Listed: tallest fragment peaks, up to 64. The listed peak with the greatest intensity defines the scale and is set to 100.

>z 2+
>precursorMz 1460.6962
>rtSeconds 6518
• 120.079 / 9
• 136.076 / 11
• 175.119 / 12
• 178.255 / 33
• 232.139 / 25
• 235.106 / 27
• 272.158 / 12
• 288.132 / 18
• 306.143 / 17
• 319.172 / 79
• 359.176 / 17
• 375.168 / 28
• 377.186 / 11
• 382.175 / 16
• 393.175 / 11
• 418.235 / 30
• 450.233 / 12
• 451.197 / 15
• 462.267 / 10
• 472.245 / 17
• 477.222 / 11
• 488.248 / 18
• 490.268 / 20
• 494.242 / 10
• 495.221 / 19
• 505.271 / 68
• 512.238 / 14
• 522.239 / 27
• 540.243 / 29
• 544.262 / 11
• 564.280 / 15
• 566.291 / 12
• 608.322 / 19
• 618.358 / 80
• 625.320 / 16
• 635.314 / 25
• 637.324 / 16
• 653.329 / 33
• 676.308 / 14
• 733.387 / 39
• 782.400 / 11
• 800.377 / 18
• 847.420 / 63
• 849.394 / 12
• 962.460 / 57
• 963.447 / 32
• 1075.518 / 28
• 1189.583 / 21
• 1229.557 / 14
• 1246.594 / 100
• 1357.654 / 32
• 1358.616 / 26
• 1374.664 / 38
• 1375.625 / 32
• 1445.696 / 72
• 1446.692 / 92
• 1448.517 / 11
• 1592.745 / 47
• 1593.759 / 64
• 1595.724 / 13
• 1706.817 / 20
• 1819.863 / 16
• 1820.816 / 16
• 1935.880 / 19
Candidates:
1. YAFSALFANDNLFAQGNIDNDLSVSGR picked at isotope +1 0.45
2. YAFSALFAN[Deamidated]DNLFAQGNIDNDLSVSGR 0.20
3. YAFSALFANDN[Deamidated]LFAQGNIDNDLSVSGR 0.15
4. YAFSALFANDNLFAQ[Deamidated]GNIDNDLSVSGR 0.05
Matched peaks (top candidate):
120.08 immonium F
136.08 immonium Y
175.12 y1
232.14 y2
235.11 b2
272.16 SAL internal
288.13 AFS-H2O internal
306.14 AFS internal
319.17 y3
382.18 b3
418.24 y4
451.20 b4-H2O
488.25 y5-NH3
505.27 y5
522.24 b5-H2O
540.24 b5
618.36 y6
635.31 b6-H2O
653.33 b6
733.39 y7
782.40 b7-H2O
847.42 y8
962.46 y9
1075.52 y10
1189.58 y11
1229.56 y12-NH3
1246.59 y12
1357.65 y13-NH3
1374.66 y13
1445.70 y14
1446.69 y14 M+1
1592.75 y15
1593.76 y15 M+1
1819.86 y17

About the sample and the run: Sample conditions: organism: Saccharomyces cerevisiae. Digestion protease: trypsin. The experiment used HCD for fragmentation.